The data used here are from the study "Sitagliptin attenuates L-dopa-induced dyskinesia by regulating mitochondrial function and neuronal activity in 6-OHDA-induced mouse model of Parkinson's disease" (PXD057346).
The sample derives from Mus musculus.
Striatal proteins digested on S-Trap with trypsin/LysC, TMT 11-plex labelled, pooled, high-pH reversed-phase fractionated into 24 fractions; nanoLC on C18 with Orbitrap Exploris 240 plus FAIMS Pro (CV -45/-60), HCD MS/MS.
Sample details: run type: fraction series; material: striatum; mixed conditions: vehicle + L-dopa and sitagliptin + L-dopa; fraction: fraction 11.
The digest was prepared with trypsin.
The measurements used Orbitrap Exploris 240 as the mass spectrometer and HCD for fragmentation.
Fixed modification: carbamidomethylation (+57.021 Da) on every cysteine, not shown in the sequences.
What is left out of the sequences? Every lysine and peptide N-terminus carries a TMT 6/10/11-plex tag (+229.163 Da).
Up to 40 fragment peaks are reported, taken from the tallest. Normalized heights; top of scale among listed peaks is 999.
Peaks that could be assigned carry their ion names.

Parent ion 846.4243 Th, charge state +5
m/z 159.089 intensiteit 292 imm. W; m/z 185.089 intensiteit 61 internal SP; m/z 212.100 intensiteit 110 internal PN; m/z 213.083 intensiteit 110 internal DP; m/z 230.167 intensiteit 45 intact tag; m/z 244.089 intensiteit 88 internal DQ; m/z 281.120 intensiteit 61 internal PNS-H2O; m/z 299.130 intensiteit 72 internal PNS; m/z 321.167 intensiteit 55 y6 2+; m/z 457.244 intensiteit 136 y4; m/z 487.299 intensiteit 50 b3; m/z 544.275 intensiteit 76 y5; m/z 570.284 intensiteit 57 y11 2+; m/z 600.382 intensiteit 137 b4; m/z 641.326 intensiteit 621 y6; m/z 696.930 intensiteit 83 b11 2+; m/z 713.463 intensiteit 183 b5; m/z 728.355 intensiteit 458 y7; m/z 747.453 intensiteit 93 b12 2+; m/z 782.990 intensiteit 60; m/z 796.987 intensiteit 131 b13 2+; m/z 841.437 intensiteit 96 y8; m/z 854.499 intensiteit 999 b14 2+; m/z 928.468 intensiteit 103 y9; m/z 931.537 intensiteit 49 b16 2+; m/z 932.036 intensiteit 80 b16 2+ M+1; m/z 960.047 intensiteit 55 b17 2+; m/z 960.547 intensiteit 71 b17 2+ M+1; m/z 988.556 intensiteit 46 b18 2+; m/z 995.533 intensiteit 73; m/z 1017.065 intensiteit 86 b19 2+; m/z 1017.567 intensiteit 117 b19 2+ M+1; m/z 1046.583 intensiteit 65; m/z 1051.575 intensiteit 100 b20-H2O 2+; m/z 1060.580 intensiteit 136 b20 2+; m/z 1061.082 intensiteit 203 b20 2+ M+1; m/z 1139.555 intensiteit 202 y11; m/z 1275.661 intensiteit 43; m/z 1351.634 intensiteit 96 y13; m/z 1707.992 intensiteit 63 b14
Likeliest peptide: SLGLLPALRLETVDPGGGGSWGADQEAPDPNSLSPSPQGR
P(correct): 99%
Modifications: only the fixed ones
Elemental formula: C180[13C]4H292N51[15N]O62
Explained intensity: 96%
Bonds covered: 20 of 39
Protein: Phosphatidylinositol 4,5-bisphosphate 5-phosphatase A (Inpp5j, P59644)
Taxon: Mus musculus